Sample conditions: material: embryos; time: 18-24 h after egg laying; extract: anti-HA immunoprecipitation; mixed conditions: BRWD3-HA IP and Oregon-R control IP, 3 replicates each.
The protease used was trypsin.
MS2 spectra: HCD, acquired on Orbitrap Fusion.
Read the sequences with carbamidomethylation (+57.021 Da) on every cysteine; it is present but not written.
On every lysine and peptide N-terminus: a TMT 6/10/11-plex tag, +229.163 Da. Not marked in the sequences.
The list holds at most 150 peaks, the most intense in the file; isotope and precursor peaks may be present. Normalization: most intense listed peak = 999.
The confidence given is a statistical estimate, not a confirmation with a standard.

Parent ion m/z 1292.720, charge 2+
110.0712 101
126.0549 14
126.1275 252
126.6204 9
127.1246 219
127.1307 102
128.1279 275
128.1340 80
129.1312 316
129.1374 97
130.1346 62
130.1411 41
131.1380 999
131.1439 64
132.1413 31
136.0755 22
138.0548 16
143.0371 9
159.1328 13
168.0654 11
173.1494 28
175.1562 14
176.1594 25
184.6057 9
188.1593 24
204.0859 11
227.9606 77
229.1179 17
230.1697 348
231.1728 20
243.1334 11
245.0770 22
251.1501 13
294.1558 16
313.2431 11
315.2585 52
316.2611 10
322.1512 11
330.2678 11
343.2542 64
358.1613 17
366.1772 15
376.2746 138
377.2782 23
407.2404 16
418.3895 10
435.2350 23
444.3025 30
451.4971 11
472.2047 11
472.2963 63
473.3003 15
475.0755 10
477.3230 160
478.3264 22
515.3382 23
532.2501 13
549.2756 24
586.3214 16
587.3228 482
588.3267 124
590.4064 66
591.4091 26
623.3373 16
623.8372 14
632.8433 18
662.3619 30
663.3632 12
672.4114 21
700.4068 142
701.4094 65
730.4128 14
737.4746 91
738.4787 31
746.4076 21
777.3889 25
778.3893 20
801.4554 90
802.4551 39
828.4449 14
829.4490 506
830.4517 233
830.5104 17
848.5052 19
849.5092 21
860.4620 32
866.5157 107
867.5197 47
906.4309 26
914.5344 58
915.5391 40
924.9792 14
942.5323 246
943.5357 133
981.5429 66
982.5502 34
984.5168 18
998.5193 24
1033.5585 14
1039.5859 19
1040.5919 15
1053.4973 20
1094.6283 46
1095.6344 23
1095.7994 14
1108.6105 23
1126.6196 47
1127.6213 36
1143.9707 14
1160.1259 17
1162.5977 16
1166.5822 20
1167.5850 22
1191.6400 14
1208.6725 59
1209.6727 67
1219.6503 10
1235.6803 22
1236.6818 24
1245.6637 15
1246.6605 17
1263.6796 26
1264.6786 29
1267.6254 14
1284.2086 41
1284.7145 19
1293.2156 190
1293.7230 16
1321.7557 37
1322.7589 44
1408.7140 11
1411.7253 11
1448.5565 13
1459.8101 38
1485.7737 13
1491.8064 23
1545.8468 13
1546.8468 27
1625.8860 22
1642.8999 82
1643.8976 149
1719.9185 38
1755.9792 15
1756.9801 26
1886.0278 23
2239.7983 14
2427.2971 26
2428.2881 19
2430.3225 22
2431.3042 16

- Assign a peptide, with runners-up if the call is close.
  LEDIELPSHLNLDEFLTK
P(correct): 0.99

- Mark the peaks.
  110.0712 (imm H) | 126.1275 (reporter ion) | 127.1246 (reporter ion) | 127.1307 (reporter ion) | 128.1279 (reporter ion) | 128.1340 (reporter ion) | 129.1312 (reporter ion) | 129.1374 (reporter ion) | 130.1346 (reporter ion) | 130.1411 (reporter ion) | 131.1380 (reporter ion) | 131.1439 (reporter ion) | 132.1413 (reporter ion 13C) | 229.1179 (DI internal) | 230.1697 (cleaved tag) | 231.1728 (cleaved tag 13C) | 243.1334 (IE internal) | 245.0770 (ED internal) | 251.1501 (HL internal) | 315.2585 (a1) | 316.2611 (a1 13C) | 322.1512 (PSH internal) | 343.2542 (b1) | 358.1613 (EDI internal) | 376.2746 (y1) | 377.2782 (y1 13C) | 435.2350 (LPSH internal) | 444.3025 (a2) | 472.2047 (NLDE internal) | 472.2963 (b2) | 473.3003 (b2 13C) | 477.3230 (y2) | 478.3264 (y2 13C) | 549.2756 (PSHLN internal) | 587.3228 (b3) | 588.3267 (b3 13C) | 590.4064 (y3) | 591.4091 (y3 13C) | 623.3373 (b9-H2O^2) | 623.8372 (b9-H2O^2 13C) | 662.3619 (PSHLNL internal) | 663.3632 (PSHLNL internal 13C) | 672.4114 (a4) | 700.4068 (b4) | 701.4094 (b4 13C) | 737.4746 (y4) | 738.4787 (y4 13C) | 801.4554 (a5) | 802.4551 (a5 13C) | 829.4490 (b5) | 830.4517 (b5 13C) | 848.5052 (y5-H2O) | 849.5092 (y5-H2O 13C) | 866.5157 (y5) | 867.5197 (y5 13C) | 914.5344 (a6) | 915.5391 (a6 13C) | 942.5323 (b6) | 943.5357 (b6 13C) | 981.5429 (y6) | 982.5502 (y6 13C) | 1039.5859 (b7) | 1040.5919 (b7 13C) | 1094.6283 (y7) | 1095.6344 (y7 13C) | 1108.6105 (b8-H2O) | 1126.6196 (b8) | 1127.6213 (b8 13C) | 1191.6400 (y8-NH3) | 1208.6725 (y8) | 1209.6727 (y8 13C) | 1235.6803 (a9) | 1236.6818 (a9 13C) | 1245.6637 (b9-H2O) | 1246.6605 (b9-H2O 13C) | 1263.6796 (b9) | 1264.6786 (b9 13C) | 1284.2086 (parent-NH3^2) | 1284.7145 (parent-NH3^2 13C) | 1321.7557 (y9) | 1322.7589 (y9 13C) | 1545.8468 (y11) | 1625.8860 (y12-NH3) | 1642.8999 (y12) | 1643.8976 (y12 13C) | 1755.9792 (y13) | 1756.9801 (y13 13C)

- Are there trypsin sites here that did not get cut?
  There are none.